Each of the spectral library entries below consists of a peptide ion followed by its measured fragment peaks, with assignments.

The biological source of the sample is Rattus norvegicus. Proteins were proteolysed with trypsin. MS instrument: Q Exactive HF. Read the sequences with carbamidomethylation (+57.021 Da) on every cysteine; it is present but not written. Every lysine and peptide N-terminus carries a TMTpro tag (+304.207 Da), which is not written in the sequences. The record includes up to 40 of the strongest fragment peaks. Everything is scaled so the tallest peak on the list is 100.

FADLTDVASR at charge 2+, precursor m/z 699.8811
<peaks>
158.0923 : 2 <y1-NH3>
175.1189 : 8 <y1>
230.1702 : 2
245.1243 : 2 <y2-NH3>
305.2145 : 3 <intact tag>
316.1624 : 2 <y3-NH3>
333.1884 : 3 <y3>
424.2881 : 2 <a1>
432.2564 : 31 <y4>
451.3198 : 2
452.2829 : 5 <b1>
523.3204 : 3 <b2>
548.2861 : 2
638.3467 : 4 <b3>
639.3501 : 11
752.4340 : 2
753.4370 : 2
761.4149 : 4 <y7>
762.4181 : 8
763.4204 : 16
836.4736 : 2
854.4840 : 2
878.4472 : 3
949.4853 : 6
968.5084 : 4
969.5112 : 14
1068.5819 : 2
1096.5531 : 3
1139.6172 : 2
1169.5900 : 4
1171.5972 : 4
1196.5991 : 2
1200.6093 : 2
1223.6031 : 10
1227.6178 : 15
1240.6250 : 55
1244.6384 : 100
1269.6249 : 10
1382.7502 : 3
1401.7632 : 80
</peaks>
Assignment confidence: 0.99